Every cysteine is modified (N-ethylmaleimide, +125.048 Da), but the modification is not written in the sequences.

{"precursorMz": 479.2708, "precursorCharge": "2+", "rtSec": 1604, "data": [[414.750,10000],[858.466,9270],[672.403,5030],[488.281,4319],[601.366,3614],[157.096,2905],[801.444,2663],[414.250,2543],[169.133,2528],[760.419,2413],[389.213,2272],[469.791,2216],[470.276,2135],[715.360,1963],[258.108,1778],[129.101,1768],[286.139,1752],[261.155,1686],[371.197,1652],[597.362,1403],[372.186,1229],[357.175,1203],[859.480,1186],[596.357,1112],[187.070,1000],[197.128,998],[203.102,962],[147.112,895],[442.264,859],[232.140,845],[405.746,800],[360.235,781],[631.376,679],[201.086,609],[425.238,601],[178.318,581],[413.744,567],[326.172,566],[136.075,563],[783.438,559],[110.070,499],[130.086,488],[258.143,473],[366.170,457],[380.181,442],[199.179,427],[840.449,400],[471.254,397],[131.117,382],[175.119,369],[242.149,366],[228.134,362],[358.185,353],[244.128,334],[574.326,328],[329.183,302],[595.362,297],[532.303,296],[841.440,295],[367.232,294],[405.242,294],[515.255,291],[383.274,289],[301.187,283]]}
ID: VGEALVQNK (secure)
Modified residues: none
Mass error: -2.1 ppm
Share of listed intensity explained: 51%
Backbone bonds with an ion: 8 of 8
Marked peaks: 147.11 y_1 +K; 261.16 y_2 +N; 389.21 y_3 +Q; 488.28 y_4 +V; 601.37 y_5 +L; 301.19 y_5++; 672.40 y_6 +A; 801.44 y_7 +E; 858.47 y_8 +G; 157.10 b_2 +VG; 286.14 b_3 +E; 357.18 b_4 +A; 130.09 y_1-NH3; 244.13 y_2-NH3; 372.19 y_3-NH3; 471.25 y_4-NH3; 783.44 y_7-H2O; 840.45 y_8-H2O; 841.44 y_8-NH3; 129.10 a_2; 258.14 a_3; 329.18 a_4; 187.07 internal GE; 201.09 internal EA; 228.13 internal VQ; 258.11 internal GEA

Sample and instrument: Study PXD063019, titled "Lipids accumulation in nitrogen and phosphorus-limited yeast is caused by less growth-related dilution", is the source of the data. The study covers Yarrowia lipolytica and Rhodotorula toruloides. Experimental condition: strain: IFO0880; material: cells; method: label-free data-dependent acquisition, Orbitrap Fusion Lumos. Digestion enzyme: trypsin. Acquired with HCD fragmentation.